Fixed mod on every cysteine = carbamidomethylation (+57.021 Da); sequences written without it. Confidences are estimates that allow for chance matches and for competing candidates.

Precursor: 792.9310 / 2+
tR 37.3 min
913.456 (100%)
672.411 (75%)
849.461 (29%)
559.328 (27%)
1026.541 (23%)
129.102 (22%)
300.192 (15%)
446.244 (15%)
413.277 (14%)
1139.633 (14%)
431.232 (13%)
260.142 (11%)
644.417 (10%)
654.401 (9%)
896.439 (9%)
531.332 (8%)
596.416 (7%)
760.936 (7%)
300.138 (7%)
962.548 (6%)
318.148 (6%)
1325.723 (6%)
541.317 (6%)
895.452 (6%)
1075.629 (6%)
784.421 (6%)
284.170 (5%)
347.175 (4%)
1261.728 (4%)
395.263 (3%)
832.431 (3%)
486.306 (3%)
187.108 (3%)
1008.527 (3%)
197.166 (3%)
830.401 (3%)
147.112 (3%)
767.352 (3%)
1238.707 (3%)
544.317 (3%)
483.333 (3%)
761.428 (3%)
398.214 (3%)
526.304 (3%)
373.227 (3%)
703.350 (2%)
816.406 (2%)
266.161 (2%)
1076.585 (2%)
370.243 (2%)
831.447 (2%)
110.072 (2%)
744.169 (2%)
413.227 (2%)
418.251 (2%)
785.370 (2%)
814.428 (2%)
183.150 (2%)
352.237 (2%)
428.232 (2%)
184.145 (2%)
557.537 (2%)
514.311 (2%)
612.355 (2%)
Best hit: KMSVIIPGM(+15.99)TLNHK
P(correct): 0.99
PTMs: oxidation on M9
Molecular formula: C69H121N19O19S2
Monoisotopic mass: 1583.8528 Da
Precursor error: -3.3 ppm
Explained intensity: 88%
Cleavages seen: 10 of 13
Protein match: Tubby-related protein 3 (TULP3, O75386)
Species: Homo sapiens
Precursor neutral mass: 1583.847 Da
Stretches of unproven order: K1-M2, G8-M9, T10-L11
Explained peaks: 110.072 [Imm-H] | 129.102 [y(1)-H2O] | 147.112 [y(1)] | 187.108 [SV internal] | 260.142 [b(2)] | 266.161 [y(2)-H2O] | 284.170 [y(2)] | 300.138 [MSV-H2O internal] | 300.192 [SVI internal] | 318.148 [MSV internal] | 347.175 [b(3)] | 398.214 [y(3)] | 413.277 [SVII internal] | 418.251 [a(4)] | 428.232 [b(4)-H2O] | 431.232 [MSVI internal] | 446.244 [b(4)] | 531.332 [a(5)] | 541.317 [b(5)-H2O] | 559.328 [b(5)] | 612.355 [y(5)] | 644.417 [a(6)] | 654.401 [b(6)-H2O] | 672.411 [b(6)] | 760.936 [p-CH4SO++] | 784.421 [p-NH3++] | 816.406 [y(7)] | 849.461 [y(8)-CH4SO] | 895.452 [y(8)-H2O] | 896.439 [y(8)-NH3] | 913.456 [y(8)] | 962.548 [y(9)-CH4SO] | 1008.527 [y(9)-H2O] | 1026.541 [y(9)] | 1075.629 [y(10)-CH4SO] | 1139.633 [y(10)] | 1238.707 [y(11)] | 1261.728 [y(12)-CH4SO] | 1325.723 [y(12)]

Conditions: The sample originates from Homo sapiens. The proteins were cleaved with trypsin. These are HCD spectra.